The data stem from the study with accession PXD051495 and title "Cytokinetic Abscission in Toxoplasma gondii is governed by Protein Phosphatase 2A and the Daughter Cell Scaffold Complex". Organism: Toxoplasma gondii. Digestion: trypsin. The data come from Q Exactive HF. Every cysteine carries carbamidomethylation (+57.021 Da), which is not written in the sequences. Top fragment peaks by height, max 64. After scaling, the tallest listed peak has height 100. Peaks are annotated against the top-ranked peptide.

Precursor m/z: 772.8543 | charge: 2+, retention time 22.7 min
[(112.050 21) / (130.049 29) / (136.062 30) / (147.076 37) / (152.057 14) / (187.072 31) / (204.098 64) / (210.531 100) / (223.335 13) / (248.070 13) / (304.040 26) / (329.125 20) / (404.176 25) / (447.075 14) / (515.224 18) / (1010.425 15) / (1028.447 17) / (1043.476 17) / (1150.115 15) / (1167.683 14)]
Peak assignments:
- 204.098: y2
- 147.076: y1
- 187.072: y2-NH3
- 130.049: y1-NH3
- 404.176: y4
- 329.125: b3-H2O
- 1028.447: b9
- 1010.425: b9-H2O
- 248.070: b2
Match: CSVTVSHEQIAEGQ, fairly high, 90%
PTMs: only the fixed ones
Formula: C62H101N19O25S
Monoisotopic mass: 1543.6937 Da
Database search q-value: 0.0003
Protein: Phosphatidylethanolamine-binding protein (TGME49_290300, S8EX43)
Protein positions: 352-365